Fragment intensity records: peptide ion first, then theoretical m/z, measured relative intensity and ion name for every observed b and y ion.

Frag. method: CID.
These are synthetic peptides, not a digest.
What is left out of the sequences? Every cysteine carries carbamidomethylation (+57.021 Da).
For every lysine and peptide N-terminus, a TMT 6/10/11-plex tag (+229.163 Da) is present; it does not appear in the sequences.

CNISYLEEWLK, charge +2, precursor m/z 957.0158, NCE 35
376.276 (rel. 78) y1
390.201 (rel. 29) b1
467.266 (rel. 1) y5++
489.360 (rel. 49) y2
504.244 (rel. 68) b2
617.328 (rel. 56) b3
648.855 (rel. 1) y8++
675.439 (rel. 88) y3
704.360 (rel. 57) b4
705.398 (rel. 11) y9++
762.419 (rel. 1) y10++
804.482 (rel. 67) y4
867.423 (rel. 64) b5
933.524 (rel. 60) y5
980.507 (rel. 50) b6
1046.608 (rel. 65) y6
1109.550 (rel. 76) b7
1209.672 (rel. 46) y7
1238.592 (rel. 98) b8
1296.704 (rel. 100) y8
1409.788 (rel. 20) y9
1424.672 (rel. 40) b9
1523.831 (rel. 28) y10
1537.756 (rel. 39) b10

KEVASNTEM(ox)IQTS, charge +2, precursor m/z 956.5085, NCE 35
335.156 (rel. 1) y3
544.329 (rel. 3) b6++
587.428 (rel. 5) b1
595.276 (rel. 5) y5
659.374 (rel. 29) b8++
716.471 (rel. 6) b2
724.318 (rel. 3) y6
732.892 (rel. 64) b9++
789.434 (rel. 55) b10++
815.539 (rel. 9) b3
853.463 (rel. 100) b11++
886.576 (rel. 15) b4
903.987 (rel. 33) b12++
939.409 (rel. 7) y8
973.608 (rel. 4) b5
1087.651 (rel. 8) b6
1188.699 (rel. 6) b7
1317.741 (rel. 14) b8
1464.777 (rel. 6) b9
1577.861 (rel. 9) b10

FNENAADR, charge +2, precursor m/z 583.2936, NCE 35
175.119 (rel. 21) y1
273.635 (rel. 6) y5++
290.146 (rel. 2) y2
361.183 (rel. 2) y3
377.239 (rel. 11) b1
395.178 (rel. 2) y7++
432.220 (rel. 5) y4
491.282 (rel. 10) b2
546.263 (rel. 30) y5
620.324 (rel. 30) b3
675.306 (rel. 6) y6
734.367 (rel. 15) b4
789.349 (rel. 19) y7
805.404 (rel. 20) b5
876.441 (rel. 21) b6
991.468 (rel. 100) b7

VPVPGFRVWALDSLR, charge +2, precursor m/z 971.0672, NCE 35
329.239 (rel. 24) b1
375.235 (rel. 50) y3
426.291 (rel. 4) b2
490.262 (rel. 3) y4
491.805 (rel. 1) b7++
525.360 (rel. 15) b3
603.346 (rel. 2) y5
669.898 (rel. 2) b10++
674.383 (rel. 4) y6
679.434 (rel. 3) b5
708.891 (rel. 9) y12++
726.440 (rel. 2) b11++
758.425 (rel. 2) y13++
783.953 (rel. 16) b12++
806.952 (rel. 41) y14++
826.502 (rel. 2) b6
827.469 (rel. 9) b13++
860.462 (rel. 8) y7
884.011 (rel. 15) b14++
959.531 (rel. 4) y8
982.604 (rel. 4) b7
1081.672 (rel. 3) b8
1267.751 (rel. 2) b9
1338.788 (rel. 3) b10
1416.775 (rel. 4) y12
1451.872 (rel. 4) b11
1566.899 (rel. 100) b12
1612.896 (rel. 10) y14
1653.931 (rel. 3) b13
1767.016 (rel. 11) b14

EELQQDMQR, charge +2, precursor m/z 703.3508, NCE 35
303.178 (rel. 1) y2
359.213 (rel. 12) b1
434.218 (rel. 70) y3
459.727 (rel. 5) y7++
488.255 (rel. 27) b2
549.245 (rel. 5) y4
601.339 (rel. 22) b3
677.304 (rel. 7) y5
729.398 (rel. 23) b4
805.362 (rel. 11) y6
857.457 (rel. 14) b5
918.446 (rel. 22) y7
972.484 (rel. 100) b6
1047.489 (rel. 15) y8
1103.524 (rel. 12) b7
1231.583 (rel. 11) b8

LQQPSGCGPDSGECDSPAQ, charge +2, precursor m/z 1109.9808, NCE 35
315.166 (rel. 10) y3
343.254 (rel. 7) b1
402.198 (rel. 8) y4
471.313 (rel. 24) b2
517.225 (rel. 3) y5
599.371 (rel. 100) b3
677.256 (rel. 16) y6
696.424 (rel. 2) b4
783.456 (rel. 41) b5
806.299 (rel. 4) y7
840.478 (rel. 16) b6
863.320 (rel. 15) y8
950.352 (rel. 15) y9
1000.508 (rel. 66) b7
1057.530 (rel. 25) b8
1065.379 (rel. 2) y10
1154.583 (rel. 2) b9
1162.432 (rel. 15) y11
1219.453 (rel. 41) y12
1269.609 (rel. 29) b10
1356.641 (rel. 26) b11
1379.484 (rel. 9) y13
1413.663 (rel. 7) b12
1436.505 (rel. 23) y14
1523.537 (rel. 1) y15
1542.706 (rel. 30) b13
1620.590 (rel. 51) y16
1702.736 (rel. 11) b14
1748.649 (rel. 9) y17
1817.763 (rel. 15) b15
1876.707 (rel. 4) y18
1904.795 (rel. 69) b16